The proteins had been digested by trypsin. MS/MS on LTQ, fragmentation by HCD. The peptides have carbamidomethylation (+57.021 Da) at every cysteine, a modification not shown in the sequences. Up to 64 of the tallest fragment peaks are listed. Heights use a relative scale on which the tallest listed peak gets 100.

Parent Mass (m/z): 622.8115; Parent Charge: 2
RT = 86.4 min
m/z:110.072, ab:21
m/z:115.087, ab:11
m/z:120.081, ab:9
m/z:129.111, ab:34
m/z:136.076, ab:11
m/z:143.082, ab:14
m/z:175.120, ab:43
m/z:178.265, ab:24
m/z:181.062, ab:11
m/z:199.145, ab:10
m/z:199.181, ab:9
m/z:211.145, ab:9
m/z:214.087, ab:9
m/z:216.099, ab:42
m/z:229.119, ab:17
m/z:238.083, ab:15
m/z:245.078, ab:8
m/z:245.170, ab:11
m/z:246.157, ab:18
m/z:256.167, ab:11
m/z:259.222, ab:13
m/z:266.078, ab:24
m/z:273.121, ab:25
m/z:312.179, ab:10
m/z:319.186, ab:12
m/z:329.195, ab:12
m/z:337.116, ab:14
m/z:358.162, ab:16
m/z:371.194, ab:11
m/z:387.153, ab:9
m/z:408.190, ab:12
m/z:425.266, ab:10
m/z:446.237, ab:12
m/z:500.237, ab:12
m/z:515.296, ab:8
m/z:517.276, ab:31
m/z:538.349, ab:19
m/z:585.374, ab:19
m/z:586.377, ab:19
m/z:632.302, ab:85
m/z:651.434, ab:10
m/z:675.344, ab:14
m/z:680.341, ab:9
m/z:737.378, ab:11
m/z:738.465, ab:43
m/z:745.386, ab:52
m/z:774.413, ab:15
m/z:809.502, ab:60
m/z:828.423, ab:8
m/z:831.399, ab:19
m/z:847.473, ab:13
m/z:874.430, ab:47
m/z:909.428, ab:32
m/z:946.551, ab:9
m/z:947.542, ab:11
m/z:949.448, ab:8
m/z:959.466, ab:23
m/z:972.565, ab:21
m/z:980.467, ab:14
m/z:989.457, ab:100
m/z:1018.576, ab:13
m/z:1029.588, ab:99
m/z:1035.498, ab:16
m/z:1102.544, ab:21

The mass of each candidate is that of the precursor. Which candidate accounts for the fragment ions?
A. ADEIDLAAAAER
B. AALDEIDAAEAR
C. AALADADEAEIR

Option B.

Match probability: 0.99
Identified fragments:
| m/z | ion |
|---|---|
| 115.087 | a2 |
| 143.082 | b2 |
| 175.120 | y1 |
| 246.157 | y2 |
| 256.167 | b3 |
| 358.162 | int(LDE) |
| 371.194 | b4 |
| 387.153 | int(DAAE) |
| 446.237 | y4 |
| 500.237 | b5 |
| 517.276 | y5 |
| 632.302 | y6 |
| 745.386 | y7 |
| 874.430 | y8 |
| 989.457 | y9 |
| 1102.544 | y10 |
Apparently also in the isolation window: SQGYASILLHR (2+, m/z 622.84): b2 216.099, b3 273.121, y2 312.179, y3 425.266, y4 538.349, y5 651.434, y6 738.465, y7 809.502, y8 972.565, y9 1029.588